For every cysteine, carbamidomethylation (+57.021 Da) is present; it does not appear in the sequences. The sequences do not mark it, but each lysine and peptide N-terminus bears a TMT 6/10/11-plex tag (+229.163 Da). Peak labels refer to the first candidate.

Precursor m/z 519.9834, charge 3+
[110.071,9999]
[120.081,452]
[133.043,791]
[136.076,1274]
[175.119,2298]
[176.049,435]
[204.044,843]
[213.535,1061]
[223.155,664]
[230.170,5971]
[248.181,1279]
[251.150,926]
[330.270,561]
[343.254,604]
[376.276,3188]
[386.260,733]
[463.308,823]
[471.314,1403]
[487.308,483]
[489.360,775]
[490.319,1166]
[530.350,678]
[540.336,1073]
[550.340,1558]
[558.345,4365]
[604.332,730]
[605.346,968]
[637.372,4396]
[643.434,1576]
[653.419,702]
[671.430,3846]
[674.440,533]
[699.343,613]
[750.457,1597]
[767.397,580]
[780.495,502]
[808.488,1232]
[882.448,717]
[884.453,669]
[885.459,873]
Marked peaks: {"110.071": "imm. H", "223.155": "y2-H2O++", "230.170": "whole tag", "251.150": "internal IH", "343.254": "b1", "376.276": "y1", "463.308": "y2", "471.314": "b2", "530.350": "a3", "540.336": "b3-H2O", "550.340": "y3", "558.345": "b3", "637.372": "y4", "643.434": "a4", "653.419": "b4-H2O", "671.430": "b4", "750.457": "y5", "780.495": "a5", "808.488": "b5"}
Possible identities:
* IQSIHLSSSK [99%]
Monoisotopic mass: 1556.9292 Da | Intensity explained: 72% | Bond coverage: 9 of 9 | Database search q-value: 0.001 | Order taken from the database: none

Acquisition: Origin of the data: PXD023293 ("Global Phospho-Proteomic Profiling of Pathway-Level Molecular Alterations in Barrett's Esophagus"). The sample was obtained from Homo sapiens. Digestion: trypsin. The experiment used Q Exactive HF-X as its mass spectrometer. The peak lists were processed by MaxQuant, which moves fragments of known charge to their 1+ m/z.